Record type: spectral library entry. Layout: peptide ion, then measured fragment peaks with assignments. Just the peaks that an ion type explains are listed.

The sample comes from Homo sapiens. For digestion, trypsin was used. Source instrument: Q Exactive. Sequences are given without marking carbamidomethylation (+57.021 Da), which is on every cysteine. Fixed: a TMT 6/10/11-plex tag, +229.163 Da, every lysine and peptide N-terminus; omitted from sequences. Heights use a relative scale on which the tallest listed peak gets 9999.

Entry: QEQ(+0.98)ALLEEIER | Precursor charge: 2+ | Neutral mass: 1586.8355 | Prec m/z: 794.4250
MZ Int. assignment
158.0915 1792 y1-NH3+
175.1183 6471 y1+
230.1692 9999 whole tag
287.1332 693 y2-NH3+
304.1593 691 y2+
314.1696 855 internal Q(+0.98)AL
330.1274 1239 internal EQ(+0.98)A
330.2322 1515 a1+
358.2280 1681 b1+
372.1757 1232 internal LEE
417.2431 1243 y3+
459.2757 988 a2+
487.2701 1053 b2+
546.2864 1238 y4+
616.3103 2980 b3+
687.3488 3873 b4+
785.9067 875 precursor-NH3++
800.4314 3686 b5+
901.4973 1011 y7+
913.5174 1637 b6+
972.5311 1498 y8+
1042.5637 1294 b7+
1101.5784 1179 y9+
1171.5972 1553 b8+
Chance of being right: 99%